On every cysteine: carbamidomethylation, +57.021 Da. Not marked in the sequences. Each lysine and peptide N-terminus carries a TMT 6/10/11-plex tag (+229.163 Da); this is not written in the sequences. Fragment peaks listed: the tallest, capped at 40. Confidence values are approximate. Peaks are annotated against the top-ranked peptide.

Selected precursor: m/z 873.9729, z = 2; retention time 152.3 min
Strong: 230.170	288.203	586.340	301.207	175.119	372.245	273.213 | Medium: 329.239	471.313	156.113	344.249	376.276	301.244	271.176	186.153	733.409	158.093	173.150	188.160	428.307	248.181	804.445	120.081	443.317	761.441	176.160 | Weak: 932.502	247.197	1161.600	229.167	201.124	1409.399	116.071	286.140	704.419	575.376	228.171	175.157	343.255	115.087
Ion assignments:
| m/z | ion |
|---|---|
| 175.119 | y1 +R |
| 288.203 | y2 +L |
| 1161.600 | y10 |
| 301.207 | b1 +A |
| 372.245 | b2 +A |
| 471.313 | b3 +V |
| 586.340 | b4 +D |
| 733.409 | b5 +F |
| 804.445 | b6 +A |
| 932.502 | b7 +Q |
| 158.093 | y1-NH3 |
| 271.176 | y2-NH3 |
| 273.213 | a1 |
| 344.249 | a2 |
| 443.317 | a3 |
| 286.140 | int. AVD |
| 120.081 | Imm-F |
| 230.170 | whole tag |
Assignment: AAVDFAQQNGLDLR
P(correct): 0.99
Formula: C73[13C]4H124N21[15N]O24
Monoisotopic mass: 1745.9263 Da
Matched intensity: 77%
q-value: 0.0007
Measured neutral mass: 1745.931 Da
Residues the ladder does not order: Q8-D12

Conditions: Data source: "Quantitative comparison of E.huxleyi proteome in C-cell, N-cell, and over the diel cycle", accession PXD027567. Organism of origin: Emiliania huxleyi. Digested with trypsin. Fragmentation by HCD; spectra measured on Q Exactive HF.